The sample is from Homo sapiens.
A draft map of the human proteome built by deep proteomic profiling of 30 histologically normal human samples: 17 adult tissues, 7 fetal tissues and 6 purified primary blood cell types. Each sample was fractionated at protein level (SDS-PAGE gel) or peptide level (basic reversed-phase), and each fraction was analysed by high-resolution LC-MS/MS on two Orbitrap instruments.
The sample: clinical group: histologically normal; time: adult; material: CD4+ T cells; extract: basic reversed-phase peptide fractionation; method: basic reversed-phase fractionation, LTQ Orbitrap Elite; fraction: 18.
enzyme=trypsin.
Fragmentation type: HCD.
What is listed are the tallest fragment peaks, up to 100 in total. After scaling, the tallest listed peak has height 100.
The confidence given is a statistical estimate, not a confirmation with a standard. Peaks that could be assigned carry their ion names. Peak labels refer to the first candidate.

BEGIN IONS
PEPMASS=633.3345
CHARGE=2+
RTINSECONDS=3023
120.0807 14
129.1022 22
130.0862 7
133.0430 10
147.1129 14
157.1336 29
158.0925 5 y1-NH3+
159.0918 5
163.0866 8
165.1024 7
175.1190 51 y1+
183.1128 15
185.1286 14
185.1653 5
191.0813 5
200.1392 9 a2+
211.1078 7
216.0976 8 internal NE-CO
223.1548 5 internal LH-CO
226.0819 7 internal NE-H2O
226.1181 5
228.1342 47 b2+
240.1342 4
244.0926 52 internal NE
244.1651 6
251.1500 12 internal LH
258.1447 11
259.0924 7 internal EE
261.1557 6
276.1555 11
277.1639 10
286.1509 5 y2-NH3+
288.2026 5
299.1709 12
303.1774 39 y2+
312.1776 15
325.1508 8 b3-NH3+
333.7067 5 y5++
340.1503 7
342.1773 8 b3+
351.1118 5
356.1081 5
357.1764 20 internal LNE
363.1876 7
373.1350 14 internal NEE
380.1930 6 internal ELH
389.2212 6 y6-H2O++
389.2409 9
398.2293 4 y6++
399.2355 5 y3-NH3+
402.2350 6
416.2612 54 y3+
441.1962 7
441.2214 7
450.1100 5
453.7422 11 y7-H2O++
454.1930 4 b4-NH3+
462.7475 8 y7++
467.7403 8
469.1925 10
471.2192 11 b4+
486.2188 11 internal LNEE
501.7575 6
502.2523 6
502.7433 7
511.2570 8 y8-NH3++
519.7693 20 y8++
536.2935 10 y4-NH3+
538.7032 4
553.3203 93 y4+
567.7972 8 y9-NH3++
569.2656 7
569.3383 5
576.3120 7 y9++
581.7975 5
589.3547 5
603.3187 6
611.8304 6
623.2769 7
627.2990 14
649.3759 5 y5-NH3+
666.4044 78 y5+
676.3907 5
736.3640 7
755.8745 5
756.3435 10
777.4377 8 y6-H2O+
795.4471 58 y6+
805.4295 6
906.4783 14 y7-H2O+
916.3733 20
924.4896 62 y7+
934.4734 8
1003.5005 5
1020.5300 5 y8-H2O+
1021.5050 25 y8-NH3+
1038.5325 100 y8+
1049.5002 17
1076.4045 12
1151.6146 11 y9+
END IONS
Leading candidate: (+43.01)-ALNEELHLQR
Probability: 0.99
Calculated mass: 1264.6524 Da
Precursor error: +1.6 ppm
Explained intensity: 65%
Cleavages seen: 9 of 9
Organism: Homo sapiens
Residues the ladder does not order: none